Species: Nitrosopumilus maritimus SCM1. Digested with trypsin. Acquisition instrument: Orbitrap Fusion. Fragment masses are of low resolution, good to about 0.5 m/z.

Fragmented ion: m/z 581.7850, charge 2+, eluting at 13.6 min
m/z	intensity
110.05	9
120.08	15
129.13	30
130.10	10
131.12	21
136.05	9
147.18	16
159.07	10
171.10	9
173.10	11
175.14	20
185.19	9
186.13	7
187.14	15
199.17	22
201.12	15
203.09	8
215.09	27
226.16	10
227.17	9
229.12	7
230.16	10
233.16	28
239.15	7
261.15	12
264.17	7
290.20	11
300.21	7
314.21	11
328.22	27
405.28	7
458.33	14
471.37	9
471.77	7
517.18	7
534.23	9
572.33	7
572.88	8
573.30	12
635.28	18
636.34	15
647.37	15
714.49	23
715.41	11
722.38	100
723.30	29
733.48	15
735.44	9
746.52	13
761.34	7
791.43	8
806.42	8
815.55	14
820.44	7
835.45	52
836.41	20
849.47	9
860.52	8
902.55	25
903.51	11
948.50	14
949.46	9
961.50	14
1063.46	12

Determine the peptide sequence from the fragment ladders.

Precursor m/z 581.7850 at 2+ works out to 1161.555 Da neutral mass.

y ions read from the C-terminal end; the starting point is water plus a proton (19.018):
y1 175.14: +156.12 = R
y2 290.20: +115.06 = D
y3 405.28: +115.08 = D
y4 534.23: +128.95 = E
y5 635.28: +101.05 = T
y6 722.38: +87.10 = S
y7 835.45: +113.07 = L/I
y8 948.50: +113.05 = L/I
y9 1063.46: +114.96 = D
MH+ - last y ion: 99.10 = V

b ladder (N-terminus first), start = proton (1.007):
b2 215.09: +214.08 = a mass that would fit D + V, or L/I + T
b3 328.22: +113.13 = L/I

It matches VDIISTEDDR, which is 1161.551 Da by calculation. Note that the steps do not separate L from I.

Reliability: secure
Assignments: y1 = 175.14; a2 = 187.14; b2 = 215.09; y2 = 290.20; a3 = 300.21; b3 = 328.22; y3 = 405.28; y4-NH3 = 517.18; y4 = 534.23; prec-H2O^2 = 572.88; y5 = 635.28; y6 = 722.38; y6 M+1 = 723.30; y7 = 835.45; y7 M+1 = 836.41; y8 = 948.50; y8 M+1 = 949.46; y9 = 1063.46